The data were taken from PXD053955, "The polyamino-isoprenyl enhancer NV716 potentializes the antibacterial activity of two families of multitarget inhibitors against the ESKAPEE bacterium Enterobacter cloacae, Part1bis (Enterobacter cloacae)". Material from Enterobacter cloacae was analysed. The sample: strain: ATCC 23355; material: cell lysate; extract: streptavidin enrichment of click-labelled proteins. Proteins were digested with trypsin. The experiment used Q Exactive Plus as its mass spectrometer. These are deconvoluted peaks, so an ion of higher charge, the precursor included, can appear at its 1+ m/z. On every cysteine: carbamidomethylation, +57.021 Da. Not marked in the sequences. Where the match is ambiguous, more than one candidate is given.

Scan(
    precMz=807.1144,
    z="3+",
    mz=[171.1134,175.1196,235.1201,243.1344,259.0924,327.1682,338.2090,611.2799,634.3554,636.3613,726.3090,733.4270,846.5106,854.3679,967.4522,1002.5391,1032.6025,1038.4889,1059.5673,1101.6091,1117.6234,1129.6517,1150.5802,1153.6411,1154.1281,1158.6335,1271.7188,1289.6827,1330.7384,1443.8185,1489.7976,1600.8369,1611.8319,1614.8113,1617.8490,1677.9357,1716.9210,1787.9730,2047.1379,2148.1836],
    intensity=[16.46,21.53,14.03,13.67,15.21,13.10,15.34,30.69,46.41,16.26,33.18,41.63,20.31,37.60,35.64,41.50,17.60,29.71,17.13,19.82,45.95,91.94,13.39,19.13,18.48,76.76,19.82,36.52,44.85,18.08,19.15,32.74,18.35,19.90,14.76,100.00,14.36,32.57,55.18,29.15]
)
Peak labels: {"b2": 171.1134, "y1": 175.1196, "internal-PH": 235.1201, "y6": 634.3554, "y7": 733.4270, "y8": 846.5106, "y11": 1117.6234, "y23^2": 1153.6411, "y13": 1330.7384, "y14": 1443.8185, "y16": 1677.9357, "y17-H2O": 1787.9730, "y20": 2047.1379, "y21": 2148.1836}
Likeliest peptide: IGTTGAIQPHINVGDVLVTTASVR (99%)
Monoisotopic mass: 2418.3231 Da | Mass error: -0.7 ppm | Explained intensity: 41% | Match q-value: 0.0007 | Observed mass: 2418.321 Da | Residues whose order the peaks leave open: G5-Q8, P9-H10, N12-V13, G14-V16, T19-V23